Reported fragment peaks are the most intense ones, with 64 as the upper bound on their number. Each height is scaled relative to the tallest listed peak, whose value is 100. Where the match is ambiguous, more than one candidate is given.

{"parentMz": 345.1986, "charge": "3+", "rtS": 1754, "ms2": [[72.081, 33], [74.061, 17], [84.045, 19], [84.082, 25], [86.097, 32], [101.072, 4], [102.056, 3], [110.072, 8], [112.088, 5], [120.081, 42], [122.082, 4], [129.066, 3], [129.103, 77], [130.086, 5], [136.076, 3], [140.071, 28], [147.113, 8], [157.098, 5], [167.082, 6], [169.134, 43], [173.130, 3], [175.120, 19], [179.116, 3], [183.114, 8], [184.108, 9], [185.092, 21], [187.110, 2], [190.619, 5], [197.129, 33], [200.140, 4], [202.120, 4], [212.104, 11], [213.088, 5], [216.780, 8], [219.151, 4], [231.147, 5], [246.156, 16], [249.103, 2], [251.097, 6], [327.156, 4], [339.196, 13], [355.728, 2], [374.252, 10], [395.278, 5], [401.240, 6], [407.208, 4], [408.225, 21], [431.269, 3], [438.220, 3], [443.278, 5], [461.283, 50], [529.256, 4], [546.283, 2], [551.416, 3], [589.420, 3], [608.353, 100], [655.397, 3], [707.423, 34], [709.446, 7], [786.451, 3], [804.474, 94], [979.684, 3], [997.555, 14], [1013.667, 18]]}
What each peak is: y1 (175.120), y2 (246.156), y3 (374.252), y4 (461.283), y4^2+ (231.147), y5 (608.353), y6 (707.423), y7 (804.474), y3-17^2+ (179.116), y4-18 (443.278), b2-18 (212.104), b2-17 (213.088), b4-18 (408.225), a1 (101.072), a2 (202.120), p-18^3+ (339.196), internal-PV-28 (169.134), internal-PV (197.129), internal-KA (200.140), imm. V (72.081), imm. T (74.061), imm. Q-17 (84.045), imm. K-17 (84.082), imm. R-17 (112.088), imm. F (120.081)
Possible identities:
1. QTPVFSKAR	0.99
Formula: C46H76N14O13
Monoisotopic mass: 1032.5716 Da
Precursor error: +2.3 ppm
Intensity explained: 64%
Bond coverage: 7 of 8
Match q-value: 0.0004
Measured neutral mass: 1032.574 Da
Order taken from the database: Q1-T2

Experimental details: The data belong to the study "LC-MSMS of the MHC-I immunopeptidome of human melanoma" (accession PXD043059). Sample source (organism): Homo sapiens. Sample conditions: extract: MHC class I immunoprecipitated peptides. Digestion enzyme: none used. Acquired on orbitrap.